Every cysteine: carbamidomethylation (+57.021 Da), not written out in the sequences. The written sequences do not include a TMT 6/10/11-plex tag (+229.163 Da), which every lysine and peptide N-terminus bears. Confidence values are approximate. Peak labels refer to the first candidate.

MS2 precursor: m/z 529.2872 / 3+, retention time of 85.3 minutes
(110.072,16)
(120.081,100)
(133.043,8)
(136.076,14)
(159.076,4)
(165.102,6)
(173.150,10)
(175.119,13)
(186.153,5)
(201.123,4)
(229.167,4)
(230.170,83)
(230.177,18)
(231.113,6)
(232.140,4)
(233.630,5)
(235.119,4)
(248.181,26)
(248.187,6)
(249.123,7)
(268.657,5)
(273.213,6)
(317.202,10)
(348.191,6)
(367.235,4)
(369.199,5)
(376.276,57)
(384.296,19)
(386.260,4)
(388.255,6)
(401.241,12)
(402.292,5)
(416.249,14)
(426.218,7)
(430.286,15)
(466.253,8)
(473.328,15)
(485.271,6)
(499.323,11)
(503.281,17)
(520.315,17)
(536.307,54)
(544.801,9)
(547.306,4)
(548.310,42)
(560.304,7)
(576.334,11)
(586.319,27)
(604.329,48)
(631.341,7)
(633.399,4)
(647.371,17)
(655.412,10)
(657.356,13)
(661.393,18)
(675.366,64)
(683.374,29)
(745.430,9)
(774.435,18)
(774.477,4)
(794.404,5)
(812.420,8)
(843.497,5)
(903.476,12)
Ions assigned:
  376.276 y1 +K
  536.307 y2 +C
  268.657 y2++
  683.374 y3 +F
  812.420 y4 +E
  416.249 b1 +W
  503.281 b2 +S
  604.329 b3 +T
  675.366 b4 +A
  774.435 b5 +V
  903.476 b6 +E
  794.404 y4-H2O
  485.271 b2-H2O
  586.319 b3-H2O
  657.356 b4-H2O
  388.255 a1
  576.334 a3
  647.371 a4
  120.081 imm. F
  133.043 imm. C(cam)
  230.170 whole tag
Interpretation: WSTAVEFCK [high]
Monoisotopic mass: 1584.8376 Da
Backbone bonds with an ion: 8 of 8
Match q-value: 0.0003
Species: Homo sapiens
Measured neutral mass: 1584.840 Da

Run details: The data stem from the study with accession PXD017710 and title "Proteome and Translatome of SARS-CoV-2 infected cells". The sample originates from Homo sapiens. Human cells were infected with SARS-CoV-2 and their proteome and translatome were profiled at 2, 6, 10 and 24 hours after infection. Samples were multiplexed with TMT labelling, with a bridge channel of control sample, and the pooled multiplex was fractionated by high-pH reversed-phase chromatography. Sample conditions: run type: fraction series; material: cells; fraction: 6. The sample was digested using trypsin. Spectra were acquired by HCD fragmentation; the instrument was Q Exactive HF.